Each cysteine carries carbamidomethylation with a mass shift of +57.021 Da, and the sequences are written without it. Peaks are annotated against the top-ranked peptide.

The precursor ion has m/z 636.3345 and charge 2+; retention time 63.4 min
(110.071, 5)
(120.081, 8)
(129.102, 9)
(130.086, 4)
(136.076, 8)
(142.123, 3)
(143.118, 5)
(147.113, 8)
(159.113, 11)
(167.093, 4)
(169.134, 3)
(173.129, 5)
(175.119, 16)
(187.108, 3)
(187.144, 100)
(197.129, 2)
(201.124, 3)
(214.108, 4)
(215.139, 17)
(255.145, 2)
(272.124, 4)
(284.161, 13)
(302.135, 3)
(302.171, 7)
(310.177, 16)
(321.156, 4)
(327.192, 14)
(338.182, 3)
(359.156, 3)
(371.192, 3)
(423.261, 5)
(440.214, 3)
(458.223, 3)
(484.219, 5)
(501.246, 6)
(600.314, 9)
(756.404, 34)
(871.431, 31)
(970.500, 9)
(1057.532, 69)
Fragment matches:
  175.119 y(1)+ +R
  338.182 y(2)+ +Y
  501.246 y(3)+ +Y
  600.314 y(4)+ +V
  756.404 y(6)+ +GV
  871.431 y(7)+ +D
  970.500 y(8)+ +V
  1057.532 y(9)+ +S
  215.139 b(2)+ +TI
  302.171 b(3)+ +S
  321.156 y(2)-NH3+
  484.219 y(3)-NH3+
  197.129 b(2)-H2O+
  284.161 b(3)-H2O+
  187.144 a(2)+
  159.113 int SV-CO
  173.129 int IS-CO
  187.108 int SV
  201.124 int IS
  272.124 int VDG
  302.135 int SVD
  359.156 int SVDG
  371.192 int VDGV
  136.076 immonium Y
Matches:
1. TISVDGVVYYR | 0.99
PTMs: none
Chemical formula: C58H90N14O18
Monoisotopic mass: 1270.6558 Da
Mass error: -1.0 ppm
Explained intensity: 80%
Order taken from the database: T1-I2, G6-V7

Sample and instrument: The origin of the sample is Homo sapiens. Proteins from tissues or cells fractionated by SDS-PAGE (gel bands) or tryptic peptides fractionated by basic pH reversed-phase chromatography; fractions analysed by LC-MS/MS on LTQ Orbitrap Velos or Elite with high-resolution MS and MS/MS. The fragmentation method was HCD.